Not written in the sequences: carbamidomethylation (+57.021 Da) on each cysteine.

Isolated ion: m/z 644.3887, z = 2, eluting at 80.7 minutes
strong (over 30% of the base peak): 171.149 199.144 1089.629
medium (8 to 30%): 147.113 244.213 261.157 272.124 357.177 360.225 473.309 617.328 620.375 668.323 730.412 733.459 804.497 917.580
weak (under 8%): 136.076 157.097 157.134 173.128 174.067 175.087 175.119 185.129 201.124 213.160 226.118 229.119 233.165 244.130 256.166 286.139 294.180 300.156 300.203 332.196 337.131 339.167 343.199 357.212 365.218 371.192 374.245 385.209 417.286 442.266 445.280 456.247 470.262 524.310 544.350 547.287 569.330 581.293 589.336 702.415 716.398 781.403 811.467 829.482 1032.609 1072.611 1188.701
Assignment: VVGDLALFLVNK - 99%
Molecular formula: C61H102N14O16; Precursor error: +2.3 ppm; Matched intensity: 74%; Bond coverage: 11 of 11; From protein: acetyl-CoA carboxytransferase (EHI_082530, C4M6A4); Stretches of unproven order: none
Annotated peaks:
m/z 147.113: y1
m/z 261.157: y2
m/z 360.225: y3
m/z 473.309: y4
m/z 620.375: y5
m/z 733.459: y6
m/z 804.497: y7
m/z 917.580: y8
m/z 1032.609: y9
m/z 1089.629: y10
m/z 1188.701: y11
m/z 199.144: b2
m/z 256.166: b3
m/z 371.192: b4
m/z 244.130: y2-NH3
m/z 343.199: y3-NH3
m/z 1072.611: y10-NH3
m/z 171.149: a2
m/z 157.097: internal VG
m/z 157.134: internal LA-CO
m/z 185.129: internal LA
m/z 201.124: internal DL-CO
m/z 213.160: internal LV
m/z 229.119: internal DL
m/z 272.124: internal VGD
m/z 286.139: internal GDL
m/z 300.156: internal DLA
m/z 332.196: internal ALF
m/z 357.177: internal GDLA
m/z 374.245: internal LFL
m/z 385.209: internal VGDL
m/z 445.280: internal LALF

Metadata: This one is from Entamoeba histolytica HM-1:IMSS. Sample conditions: strain: HM-1:IMSS; material: trophozoites; genotype: HA-EhRacM overexpression; treatment: DSP crosslinking; medium: BIS medium; extract: anti-HA co-immunoprecipitation eluate. Digestion enzyme: trypsin. Instrument of acquisition: Orbitrap Fusion Lumos.